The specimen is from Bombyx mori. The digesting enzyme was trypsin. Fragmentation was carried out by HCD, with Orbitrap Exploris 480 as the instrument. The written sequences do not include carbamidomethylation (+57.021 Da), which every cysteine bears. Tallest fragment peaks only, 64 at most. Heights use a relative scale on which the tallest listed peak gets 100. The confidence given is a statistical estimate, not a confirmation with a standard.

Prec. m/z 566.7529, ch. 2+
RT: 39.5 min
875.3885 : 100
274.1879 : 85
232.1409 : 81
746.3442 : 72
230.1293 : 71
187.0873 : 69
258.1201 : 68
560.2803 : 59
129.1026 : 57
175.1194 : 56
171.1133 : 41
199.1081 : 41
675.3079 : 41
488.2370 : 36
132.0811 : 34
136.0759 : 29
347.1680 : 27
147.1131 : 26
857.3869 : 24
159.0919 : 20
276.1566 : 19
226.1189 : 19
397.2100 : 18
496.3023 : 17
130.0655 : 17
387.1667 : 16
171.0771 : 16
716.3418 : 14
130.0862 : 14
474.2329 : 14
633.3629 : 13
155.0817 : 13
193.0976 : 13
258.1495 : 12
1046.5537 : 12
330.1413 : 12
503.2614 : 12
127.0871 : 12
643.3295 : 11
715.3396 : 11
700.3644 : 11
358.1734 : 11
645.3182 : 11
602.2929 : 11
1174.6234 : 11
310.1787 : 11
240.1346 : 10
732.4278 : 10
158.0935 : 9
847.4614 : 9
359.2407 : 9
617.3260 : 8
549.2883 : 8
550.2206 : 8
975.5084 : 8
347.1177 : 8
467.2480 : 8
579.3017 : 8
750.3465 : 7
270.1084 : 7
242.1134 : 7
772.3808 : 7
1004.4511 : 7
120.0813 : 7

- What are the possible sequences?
  AWEAN(+0.98)GGGDVR
Confidence in the match: 0.99

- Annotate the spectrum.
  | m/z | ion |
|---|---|
| 158.0935 | y1-NH3 |
| 159.0919 | immonium W |
| 175.1194 | y1 |
| 230.1293 | a2 |
| 274.1879 | y2 |
| 387.1667 | b3 |
| 503.2614 | y5 |
| 560.2803 | y6 |
| 675.3079 | y7 |
| 746.3442 | y8 |
| 875.3885 | y9 |

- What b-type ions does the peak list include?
  b3.

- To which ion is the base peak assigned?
  The peak at m/z 875.3885 belongs to y9, i.e. the last 9 residues (EANGGGDVR), charge 1+.

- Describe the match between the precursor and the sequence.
  The error is -2.9 ppm relative to the theoretical m/z of 566.7545.